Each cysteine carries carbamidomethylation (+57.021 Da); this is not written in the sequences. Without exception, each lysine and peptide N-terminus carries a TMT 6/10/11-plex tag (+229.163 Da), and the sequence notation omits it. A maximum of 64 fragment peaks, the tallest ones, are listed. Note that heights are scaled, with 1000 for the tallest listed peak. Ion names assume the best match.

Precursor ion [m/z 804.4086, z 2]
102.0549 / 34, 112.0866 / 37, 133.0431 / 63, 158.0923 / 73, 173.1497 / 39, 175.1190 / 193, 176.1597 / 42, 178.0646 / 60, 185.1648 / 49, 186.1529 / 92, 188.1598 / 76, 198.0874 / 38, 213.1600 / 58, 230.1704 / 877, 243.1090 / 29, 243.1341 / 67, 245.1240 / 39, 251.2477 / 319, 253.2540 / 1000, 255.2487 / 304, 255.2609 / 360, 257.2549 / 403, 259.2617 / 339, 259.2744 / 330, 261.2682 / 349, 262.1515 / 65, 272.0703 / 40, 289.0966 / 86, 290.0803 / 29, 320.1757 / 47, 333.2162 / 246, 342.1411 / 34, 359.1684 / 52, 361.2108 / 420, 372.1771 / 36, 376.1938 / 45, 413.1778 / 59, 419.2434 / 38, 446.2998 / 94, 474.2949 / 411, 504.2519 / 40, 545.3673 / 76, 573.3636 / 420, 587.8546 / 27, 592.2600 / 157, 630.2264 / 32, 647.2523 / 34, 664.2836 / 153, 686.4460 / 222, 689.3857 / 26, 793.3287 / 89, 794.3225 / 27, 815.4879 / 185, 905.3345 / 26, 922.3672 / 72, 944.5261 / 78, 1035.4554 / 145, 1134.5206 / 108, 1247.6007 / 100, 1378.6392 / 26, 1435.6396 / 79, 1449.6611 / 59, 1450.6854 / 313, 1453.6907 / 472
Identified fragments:
| m/z | ion |
|---|---|
| 175.1190 | y1 +R |
| 262.1515 | y2 +S |
| 376.1938 | y3 +N |
| 504.2519 | y4 +Q |
| 664.2836 | y5 +C |
| 793.3287 | y6 +E |
| 922.3672 | y7 +E |
| 1035.4554 | y8 +I |
| 1134.5206 | y9 +V |
| 1247.6007 | y10 +L |
| 361.2108 | b1 +M |
| 474.2949 | b2 +L |
| 573.3636 | b3 +V |
| 686.4460 | b4 +I |
| 815.4879 | b5 +E |
| 944.5261 | b6 +E |
| 158.0923 | y1-NH3 |
| 245.1240 | y2-NH3 |
| 359.1684 | y3-NH3 |
| 647.2523 | y5-NH3 |
| 905.3345 | y7-NH3 |
| 333.2162 | a1 |
| 446.2998 | a2 |
| 545.3673 | a3 |
| 372.1771 | internal-IEE |
| 102.0549 | immonium E |
| 112.0866 | immonium R-NH3 |
| 133.0431 | immonium C(cam) |
| 230.1704 | intact tag |
Peptide candidates:
* MLVIEECQNSR, 0.99
Monoisotopic mass: 1606.8010 Da | Share of listed intensity explained: 45% | Bonds covered: 10 of 10 | Protein: T-complex protein 1 subunit epsilon (MGAL_10B076912, A0A8B6BGH3) | Protein positions: 371-381 | Measured neutral mass: 1606.803 Da

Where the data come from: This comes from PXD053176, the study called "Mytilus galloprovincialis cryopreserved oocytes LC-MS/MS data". Sample from Mytilus galloprovincialis. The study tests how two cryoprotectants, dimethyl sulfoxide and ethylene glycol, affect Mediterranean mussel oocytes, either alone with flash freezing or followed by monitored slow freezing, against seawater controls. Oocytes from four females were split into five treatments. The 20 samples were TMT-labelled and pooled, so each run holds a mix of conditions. The sample: material: oocytes; multiplexed conditions: seawater control, DMSO 1.5 M, ethylene glycol 1.5 M, each cryoprotectant with flash freezing or monitored slow freezing; fraction: 4. Digestion was done with trypsin. Data acquired on LTQ Orbitrap Elite.